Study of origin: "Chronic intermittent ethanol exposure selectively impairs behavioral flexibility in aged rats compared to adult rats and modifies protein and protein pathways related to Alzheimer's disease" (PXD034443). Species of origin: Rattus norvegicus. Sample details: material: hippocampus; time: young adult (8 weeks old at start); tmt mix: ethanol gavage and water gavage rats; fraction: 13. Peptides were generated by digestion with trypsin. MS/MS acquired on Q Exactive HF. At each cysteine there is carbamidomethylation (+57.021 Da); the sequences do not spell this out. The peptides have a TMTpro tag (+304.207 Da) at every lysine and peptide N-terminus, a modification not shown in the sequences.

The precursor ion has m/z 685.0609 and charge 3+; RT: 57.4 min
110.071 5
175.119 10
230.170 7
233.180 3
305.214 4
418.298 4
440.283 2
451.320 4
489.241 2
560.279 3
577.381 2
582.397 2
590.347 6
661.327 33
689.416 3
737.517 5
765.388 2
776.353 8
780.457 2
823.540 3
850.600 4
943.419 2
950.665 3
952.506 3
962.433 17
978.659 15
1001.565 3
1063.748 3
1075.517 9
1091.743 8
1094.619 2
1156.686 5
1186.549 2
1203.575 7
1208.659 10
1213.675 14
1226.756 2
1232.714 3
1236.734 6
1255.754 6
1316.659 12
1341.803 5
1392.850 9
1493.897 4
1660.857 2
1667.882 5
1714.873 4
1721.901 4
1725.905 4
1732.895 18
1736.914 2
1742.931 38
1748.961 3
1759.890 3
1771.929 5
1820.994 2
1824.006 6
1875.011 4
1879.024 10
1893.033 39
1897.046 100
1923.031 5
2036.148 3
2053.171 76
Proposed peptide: KLQIWDTAGQER 0.95
Mods: only the fixed ones; Chemical formula: C79[13C]14H151N21[15N]4O26; Calculated monoisotopic mass: 2052.1613 Da; Precursor error: -0.2 ppm; Backbone bonds with an ion: 9 of 11; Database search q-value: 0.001; Precursor neutral mass: 2052.161 Da; Specificity: one end was not made by the enzyme
Assigned peaks: y1 = 175.119 | tag ion = 305.214 | y4 = 489.241 | y5 = 560.279 | y6 = 661.327 | b1 = 737.517 | y7 = 776.353 | b2 = 850.600 | a3 = 950.665 | y8 = 962.433 | b3 = 978.659 | a4 = 1063.748 | y9 = 1075.517 | b4 = 1091.743 | y10-NH3 = 1186.549 | y10 = 1203.575 | y11 = 1316.659 | b6 = 1392.850 | b7 = 1493.897 | p = 2053.171